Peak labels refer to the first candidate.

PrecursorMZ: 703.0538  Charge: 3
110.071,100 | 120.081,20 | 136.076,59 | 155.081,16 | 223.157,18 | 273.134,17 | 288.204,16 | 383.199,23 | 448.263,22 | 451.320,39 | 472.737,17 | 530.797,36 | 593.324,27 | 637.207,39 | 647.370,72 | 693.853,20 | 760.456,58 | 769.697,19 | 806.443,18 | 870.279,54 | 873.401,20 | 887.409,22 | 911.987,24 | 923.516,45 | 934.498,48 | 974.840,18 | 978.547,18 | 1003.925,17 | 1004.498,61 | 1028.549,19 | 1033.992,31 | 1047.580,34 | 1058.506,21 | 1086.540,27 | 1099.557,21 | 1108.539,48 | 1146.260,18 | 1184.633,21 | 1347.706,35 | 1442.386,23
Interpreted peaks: {"imm H": 110.071, "imm F": 120.081, "imm Y": 136.076, "y2": 288.204, "b7^2": 530.797, "b4": 647.370, "b5": 760.456, "y6": 806.443, "b6": 923.516, "y7": 934.498, "y8": 1047.580, "y9": 1184.633, "y10": 1347.706}
Rank 1: (+304.21)-AEAAIYHLQLFEELR [0.99]
Modifications: a TMTpro tag on the N-terminus
Precursor error: -1.8 ppm
Explained intensity: 45%
Cleavages seen: 7 of 14
Species: Homo sapiens
Neutral mass: 2106.140 Da
Order taken from the database: A1-A4, L10-E13, L14-R15

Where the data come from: The specimen is from Homo sapiens. The sample: run type: fraction series; material: spinal cord tissue; extract: high-pH reversed-phase peptide fraction; fraction: 87. The protein sample was treated with trypsin for digestion. Spectra were recorded on Orbitrap Astral using HCD fragmentation.